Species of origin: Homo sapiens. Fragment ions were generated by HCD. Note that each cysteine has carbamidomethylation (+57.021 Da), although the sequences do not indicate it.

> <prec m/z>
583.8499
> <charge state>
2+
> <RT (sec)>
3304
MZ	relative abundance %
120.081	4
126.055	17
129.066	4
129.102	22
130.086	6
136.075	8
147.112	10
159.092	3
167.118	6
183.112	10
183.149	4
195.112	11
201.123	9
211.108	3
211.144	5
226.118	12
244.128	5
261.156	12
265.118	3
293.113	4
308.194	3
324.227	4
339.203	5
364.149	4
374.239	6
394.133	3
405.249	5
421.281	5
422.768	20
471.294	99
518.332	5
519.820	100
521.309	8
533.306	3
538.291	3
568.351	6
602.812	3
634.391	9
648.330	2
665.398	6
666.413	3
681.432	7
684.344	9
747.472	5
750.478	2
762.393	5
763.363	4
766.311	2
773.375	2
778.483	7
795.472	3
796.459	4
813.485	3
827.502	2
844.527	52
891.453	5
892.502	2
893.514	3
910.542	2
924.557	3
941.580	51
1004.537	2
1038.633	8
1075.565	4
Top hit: GAPPPLLFLNK
Posterior probability: 0.99
Close rivals: nothing close
Modifications: none; Chemical formula: C57H91N13O13; Mass error: -0.6 ppm; Explained intensity: 78%; Protein match: Reticulon-1 (RTN1, Q16799); Protein positions: 576-586; Taxon: Homo sapiens; Neutral mass: 1165.685 Da
Marked peaks: y1 (147.112), y2 (261.156), y3 (374.239), y4 (521.309), y5 (634.391), y6 (747.472), y7 (844.527), y7^2 (422.768), y8 (941.580), y8^2 (471.294), y9 (1038.633), y9^2 (519.820), b2 (129.066), b3 (226.118), b6 (533.306), y1-18 (129.102), y1-17 (130.086), y2-17 (244.128), y7-17 (827.502), y8-17 (924.557), internal PP-28 (167.118), internal PL-28 (183.149), internal PP (195.112), internal PL (211.144), internal PPL (308.194), internal PLL (324.227), internal PPPL (405.249), internal PPLL (421.281), internal PPPLL (518.332), internal PPLLF (568.351), internal PPPLLF (665.398), internal PPLLFL (681.432), imm F (120.081)